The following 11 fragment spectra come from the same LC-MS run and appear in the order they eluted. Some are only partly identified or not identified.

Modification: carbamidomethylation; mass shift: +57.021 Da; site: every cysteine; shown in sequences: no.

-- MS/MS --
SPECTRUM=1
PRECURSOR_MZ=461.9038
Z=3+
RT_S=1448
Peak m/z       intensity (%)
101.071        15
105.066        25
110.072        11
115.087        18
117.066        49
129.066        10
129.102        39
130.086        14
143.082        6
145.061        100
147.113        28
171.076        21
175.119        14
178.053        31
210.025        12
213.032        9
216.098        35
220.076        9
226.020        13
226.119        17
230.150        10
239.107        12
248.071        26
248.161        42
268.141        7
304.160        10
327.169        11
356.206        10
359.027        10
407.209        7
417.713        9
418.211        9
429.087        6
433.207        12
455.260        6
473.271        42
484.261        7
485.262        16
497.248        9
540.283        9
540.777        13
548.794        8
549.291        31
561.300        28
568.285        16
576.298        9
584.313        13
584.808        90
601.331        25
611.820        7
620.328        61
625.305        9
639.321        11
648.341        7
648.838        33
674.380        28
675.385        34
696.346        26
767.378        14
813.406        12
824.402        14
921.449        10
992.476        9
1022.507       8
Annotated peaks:
- 147.113: y_1
- 248.161: y_2
- 473.271: y_4
- 601.331: y_6
- 813.406: y_8
- 407.209: y_8²⁺
- 485.262: y_9²⁺
- 549.291: y_10²⁺
- 584.808: y_11²⁺
- 620.328: y_12²⁺
- 648.838: y_13²⁺
- 145.061: b_2
- 216.098: b_3
- 129.102: y_1-H2O
- 130.086: y_1-NH3
- 230.150: y_2-H2O
- 455.260: y_4-H2O
- 540.283: y_10-H2O²⁺
- 540.777: y_10-NH3²⁺
- 576.298: y_11-NH3²⁺
- 117.066: a_2
- 115.087: int. AA-CO
- 129.066: int. GA
- 143.082: int. AA
- 226.119: int. PQ
- 327.169: int. PQT
- 356.206: int. AQR
- 497.248: int. QRPN(+0.98)
- 101.071: Imm-Q
Top candidate: SGAAQRPN(+0.98)GAPQTK (high)
Theoretical neutral mass: 1382.6902 Da; Intensity explained: 61%; Observed mass: 1382.690 Da; Order taken from the database: P7-N8, G9-A10, P11-Q12

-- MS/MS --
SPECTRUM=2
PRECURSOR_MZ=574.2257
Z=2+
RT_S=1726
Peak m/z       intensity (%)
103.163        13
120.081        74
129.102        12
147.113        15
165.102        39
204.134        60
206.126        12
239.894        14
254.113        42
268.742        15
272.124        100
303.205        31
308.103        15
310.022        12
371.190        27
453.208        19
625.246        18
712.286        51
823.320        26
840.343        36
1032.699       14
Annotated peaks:
- 453.208: y_3
- 625.246: y_5
- 712.286: y_6
- 840.343: y_7
- 308.103: b_2
- 823.320: y_7-NH3
- 120.081: Imm-F
Top candidate: FCQSGDYDR (high)
Theoretical neutral mass: 1146.4400 Da; Intensity explained: 37%; Observed mass: 1146.437 Da; Order taken from the database: F1-C2, G5-D6, Y7-R9

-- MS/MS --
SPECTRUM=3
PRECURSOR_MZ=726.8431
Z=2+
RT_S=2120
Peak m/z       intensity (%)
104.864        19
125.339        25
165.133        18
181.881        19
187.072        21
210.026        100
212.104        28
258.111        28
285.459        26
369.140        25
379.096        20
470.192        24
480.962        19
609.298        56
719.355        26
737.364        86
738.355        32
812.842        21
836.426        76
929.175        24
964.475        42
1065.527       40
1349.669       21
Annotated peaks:
- 609.298: y_5
- 737.364: y_6
- 836.426: y_7
- 964.475: y_8
- 1065.527: y_9
- 187.072: b_2
- 258.111: b_3
- 719.355: y_6-H2O
- 369.140: b_4-H2O
- 470.192: b_5-H2O
Top candidate: EGAETQVQSAEFR selected as M+1 (high)
Theoretical neutral mass: 1450.6688 Da; Intensity explained: 53%; Observed mass: 1451.672 Da (M+1 peak); Order taken from the database: E1-G2, S9-R13

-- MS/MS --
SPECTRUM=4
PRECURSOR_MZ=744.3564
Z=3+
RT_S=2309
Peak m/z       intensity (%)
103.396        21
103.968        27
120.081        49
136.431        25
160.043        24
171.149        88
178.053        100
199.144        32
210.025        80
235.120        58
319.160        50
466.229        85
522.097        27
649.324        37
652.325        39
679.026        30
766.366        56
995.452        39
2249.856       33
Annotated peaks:
- 319.160: y_3
- 466.229: y_4
- 652.325: y_6
- 199.144: b_2
- 171.149: a_2
- 120.081: Imm-F
Top candidate: VVPHTLCGAGSNDRN(+0.98)SVFGDK (low); VVPHTLCGAGSN(+0.98)DRNSVFGDK (very low)
Observed mass: 2230.047 Da

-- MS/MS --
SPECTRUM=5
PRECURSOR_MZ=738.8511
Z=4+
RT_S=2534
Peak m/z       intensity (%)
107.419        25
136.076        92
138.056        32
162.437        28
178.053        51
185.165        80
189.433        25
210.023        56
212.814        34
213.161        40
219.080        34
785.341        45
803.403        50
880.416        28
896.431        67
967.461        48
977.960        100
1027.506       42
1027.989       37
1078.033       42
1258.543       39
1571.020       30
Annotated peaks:
- 785.341: y_7
- 803.403: y_14²⁺
- 896.431: y_16²⁺
- 977.960: y_17²⁺
- 1027.506: y_18²⁺
- 1078.033: y_19²⁺
- 213.161: b_2
- 185.165: a_2
- 136.076: Imm-Y
Top candidate: LVYSSSCTVYGEPERLPIDEGHETGR selected as M+1 (fairly high)
Theoretical neutral mass: 2950.3767 Da; Intensity explained: 54%; Observed mass: 2951.375 Da (M+1 peak); Order taken from the database: L1-V2, Y3-C7, G11-E12, P13-D19, E20-R26

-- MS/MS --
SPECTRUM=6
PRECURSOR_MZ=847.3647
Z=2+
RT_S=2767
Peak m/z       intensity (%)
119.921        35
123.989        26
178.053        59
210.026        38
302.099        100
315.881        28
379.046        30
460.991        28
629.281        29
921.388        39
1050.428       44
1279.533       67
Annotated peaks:
- 629.281: y_5
- 921.388: y_7
- 1050.428: y_8
- 1279.533: y_10
Top candidate: ADDITQEEYGDFYK (fairly high)
Theoretical neutral mass: 1692.7155 Da; Intensity explained: 34%; Observed mass: 1692.715 Da; Order taken from the database: A1-I4, T5-Q6, E8-Y9, G10-K14

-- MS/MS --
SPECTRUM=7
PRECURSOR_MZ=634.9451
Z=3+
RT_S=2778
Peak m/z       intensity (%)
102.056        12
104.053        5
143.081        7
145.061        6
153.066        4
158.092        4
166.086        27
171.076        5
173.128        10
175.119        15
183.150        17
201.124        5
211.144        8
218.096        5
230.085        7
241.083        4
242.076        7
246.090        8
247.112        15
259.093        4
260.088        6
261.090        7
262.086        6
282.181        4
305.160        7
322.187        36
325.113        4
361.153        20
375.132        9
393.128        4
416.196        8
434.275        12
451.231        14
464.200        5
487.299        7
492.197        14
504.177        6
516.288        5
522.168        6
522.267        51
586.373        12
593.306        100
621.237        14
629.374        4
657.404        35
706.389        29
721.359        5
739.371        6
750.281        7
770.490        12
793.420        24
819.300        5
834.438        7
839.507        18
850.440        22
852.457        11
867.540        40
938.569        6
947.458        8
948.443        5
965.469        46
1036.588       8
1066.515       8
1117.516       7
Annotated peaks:
- 175.119: y_1
- 322.187: y_2
- 451.231: y_3
- 522.267: y_4
- 593.306: y_5
- 706.389: y_6
- 793.420: y_7
- 850.440: y_8
- 965.469: y_9
- 1066.515: y_10
- 247.112: b_2
- 361.153: b_3
- 492.197: b_4
- 621.237: b_5
- 750.281: b_6
- 158.092: y_1-NH3
- 305.160: y_2-NH3
- 947.458: y_9-H2O
- 948.443: y_9-NH3
- 819.300: b_7-H2O
- 464.200: a_4
- 143.081: int. AA
- 145.061: int. GS
- 173.128: int. SL-CO
- 201.124: int. SL
- 218.096: int. NM-CO
- 241.083: int. EE-H2O
- 242.076: int. N(+0.98)GS-H2O
- 246.090: int. NM
- 259.093: int. EE
- 260.088: int. N(+0.98)GS
- 261.090: int. ME
- 262.086: int. M(+15.99)N
- 375.132: int. NME
- 393.128: int. M(+15.99)NM
- 504.177: int. NMEE
- 522.168: int. M(+15.99)NME
- 102.056: Imm-E
- 104.053: Imm-M
Top candidate: VM(+15.99)NMEESTN(+0.98)GSLAAEFR (high)
Theoretical neutral mass: 1901.8135 Da; Intensity explained: 67%; Taxon: Homo sapiens; Observed mass: 1901.813 Da; Order taken from the database: V1-M2

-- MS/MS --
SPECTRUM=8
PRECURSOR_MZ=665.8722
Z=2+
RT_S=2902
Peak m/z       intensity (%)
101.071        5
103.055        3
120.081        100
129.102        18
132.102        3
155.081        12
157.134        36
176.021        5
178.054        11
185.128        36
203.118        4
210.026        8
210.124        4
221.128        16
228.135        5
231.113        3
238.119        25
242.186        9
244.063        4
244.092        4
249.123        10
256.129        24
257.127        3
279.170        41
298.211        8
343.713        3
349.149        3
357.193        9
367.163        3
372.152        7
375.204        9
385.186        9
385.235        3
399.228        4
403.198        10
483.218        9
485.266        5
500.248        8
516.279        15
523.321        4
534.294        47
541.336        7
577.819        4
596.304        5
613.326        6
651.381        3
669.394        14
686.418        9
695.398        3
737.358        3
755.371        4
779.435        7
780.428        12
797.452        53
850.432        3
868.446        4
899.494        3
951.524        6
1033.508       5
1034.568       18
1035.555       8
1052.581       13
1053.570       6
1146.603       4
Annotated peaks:
- 132.102: y_1
- 279.170: y_2
- 534.294: y_5
- 1146.603: y_10
- 185.128: b_2
- 298.211: b_3
- 541.336: b_5
- 669.394: b_6
- 797.452: b_7
- 399.228: b_7²⁺
- 951.524: b_9
- 1052.581: b_10
- 516.279: y_5-H2O
- 523.321: b_5-H2O
- 651.381: b_6-H2O
- 779.435: b_7-H2O
- 780.428: b_7-NH3
- 1034.568: b_10-H2O
- 1035.555: b_10-NH3
- 157.134: a_2
- 155.081: int. PG
- 221.128: int. TF-CO
- 231.113: int. TF-H2O
- 238.119: int. PGT-H2O
- 242.186: int. LK
- 244.092: int. DQ
- 249.123: int. TF
- 256.129: int. PGT
- 372.152: int. DQQ
- 403.198: int. PGTF
- 500.248: int. KDQQ
- 101.071: Imm-Q
- 120.081: Imm-F
Top candidate: ALLKDQQPGTFL (high)
Theoretical neutral mass: 1329.7293 Da; Intensity explained: 77%; Taxon: Homo sapiens; Observed mass: 1329.730 Da; Order taken from the database: A1-L2, K4-D5, P8-G9

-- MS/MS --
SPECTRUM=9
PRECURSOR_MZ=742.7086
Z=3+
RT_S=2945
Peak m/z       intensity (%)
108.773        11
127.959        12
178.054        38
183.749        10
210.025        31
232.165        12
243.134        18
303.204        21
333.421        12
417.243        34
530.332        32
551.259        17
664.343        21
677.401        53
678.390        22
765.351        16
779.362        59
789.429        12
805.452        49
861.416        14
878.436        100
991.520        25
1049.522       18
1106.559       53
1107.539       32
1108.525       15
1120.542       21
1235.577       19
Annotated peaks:
- 417.243: y_3
- 878.436: b_7
- 991.520: b_8
- 1120.542: b_9
- 861.416: b_7-NH3
Top candidate: ENKTLYELEEHIPPDLER selected as M+1 (very low); DEPIPEGWALGPDGKLTTDSK (very low)
Another sequence also explains some of the peaks.
Observed mass: 2225.104 Da (M+1 peak)

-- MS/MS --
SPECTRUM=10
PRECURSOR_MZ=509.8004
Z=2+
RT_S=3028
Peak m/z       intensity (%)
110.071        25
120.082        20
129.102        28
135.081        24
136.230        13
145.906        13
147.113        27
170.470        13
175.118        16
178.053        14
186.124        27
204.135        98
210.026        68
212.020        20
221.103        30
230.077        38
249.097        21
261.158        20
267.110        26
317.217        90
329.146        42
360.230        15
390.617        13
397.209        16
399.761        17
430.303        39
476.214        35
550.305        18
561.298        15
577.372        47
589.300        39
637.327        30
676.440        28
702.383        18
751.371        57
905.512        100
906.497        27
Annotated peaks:
- 147.113: y_1
- 204.135: y_2
- 317.217: y_3
- 430.303: y_4
- 577.372: y_5
- 676.440: y_6
- 905.512: y_8
- 589.300: b_5
- 702.383: b_6
- 129.102: y_1-H2O
- 186.124: y_2-H2O
- 230.077: int. N(+0.98)N
- 261.158: int. FI
- 329.146: int. N(+0.98)NV
- 360.230: int. VFI
- 476.214: int. N(+0.98)NVF
- 120.082: Imm-F
Top candidate: LN(+0.98)NVFIIGK (fairly high); LNN(+0.98)VFIIGK (very low)
These differ only in where the modification sits.
Theoretical neutral mass: 1017.5859 Da; Intensity explained: 60%; Observed mass: 1017.586 Da; Order taken from the database: N2-N3

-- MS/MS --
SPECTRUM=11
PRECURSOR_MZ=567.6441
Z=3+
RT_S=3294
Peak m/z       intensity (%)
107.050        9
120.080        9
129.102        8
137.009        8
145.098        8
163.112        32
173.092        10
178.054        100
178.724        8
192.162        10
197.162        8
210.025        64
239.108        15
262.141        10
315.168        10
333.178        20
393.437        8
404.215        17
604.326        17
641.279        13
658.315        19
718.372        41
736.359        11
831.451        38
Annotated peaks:
- 262.141: y_2
- 333.178: y_3
- 404.215: y_4
- 604.326: y_6
- 718.372: y_7
- 831.451: y_8
- 173.092: b_2
- 129.102: y_1-H2O
- 315.168: y_3-H2O
- 145.098: a_2
Top candidate: TAGRGVDLVLNSLAADK selected as M+1 (medium); TAGRGVDLVLN(+0.98)SLAADK (very low)
Deamidation and a 13C precursor both add about 1 Da.
Observed mass: 1699.910 Da (M+1 peak)

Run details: Digestion enzyme: trypsin. Instrument: Q Exactive; fragmentation: HCD.